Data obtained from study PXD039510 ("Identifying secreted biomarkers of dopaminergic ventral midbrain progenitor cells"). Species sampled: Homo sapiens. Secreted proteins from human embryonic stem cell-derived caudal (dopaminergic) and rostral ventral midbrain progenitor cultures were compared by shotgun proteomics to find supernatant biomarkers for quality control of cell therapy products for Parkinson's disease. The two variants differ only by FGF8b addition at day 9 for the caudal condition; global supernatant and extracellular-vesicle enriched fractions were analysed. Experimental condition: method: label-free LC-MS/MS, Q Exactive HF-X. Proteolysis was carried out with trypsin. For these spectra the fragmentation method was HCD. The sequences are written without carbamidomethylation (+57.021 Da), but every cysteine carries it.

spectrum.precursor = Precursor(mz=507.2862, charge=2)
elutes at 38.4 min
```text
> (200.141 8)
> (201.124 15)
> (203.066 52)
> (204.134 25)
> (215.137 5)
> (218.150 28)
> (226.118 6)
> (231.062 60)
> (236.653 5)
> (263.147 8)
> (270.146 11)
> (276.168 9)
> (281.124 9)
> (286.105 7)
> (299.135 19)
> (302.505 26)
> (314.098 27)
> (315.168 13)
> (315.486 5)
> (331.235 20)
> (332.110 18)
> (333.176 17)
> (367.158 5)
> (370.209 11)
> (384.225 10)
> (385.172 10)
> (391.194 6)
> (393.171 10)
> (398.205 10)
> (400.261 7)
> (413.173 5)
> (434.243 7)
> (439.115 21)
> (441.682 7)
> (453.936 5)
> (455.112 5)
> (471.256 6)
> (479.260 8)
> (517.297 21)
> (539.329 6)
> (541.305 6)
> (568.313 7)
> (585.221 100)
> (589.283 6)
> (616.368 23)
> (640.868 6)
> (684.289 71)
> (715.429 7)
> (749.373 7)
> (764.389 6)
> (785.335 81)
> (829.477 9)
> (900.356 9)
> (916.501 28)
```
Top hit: PSNVVAIEGK (99%)
PTMs: none
Calculated monoisotopic mass: 1012.5553 Da
Intensity explained: 23%
Bond coverage: 8 of 9
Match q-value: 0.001
Precursor neutral mass: 1012.558 Da
Stretches of unproven order: G9-K10
Annotated peaks:
mz,ion
204.134,y2
333.176,y3
517.297,y5
616.368,y6
715.429,y7
829.477,y8
916.501,y9
299.135,b3
398.205,b4
568.313,b6
315.168,y3-H2O
281.124,b3-H2O
479.260,b5-H2O
370.209,a4
384.225,int. NVVA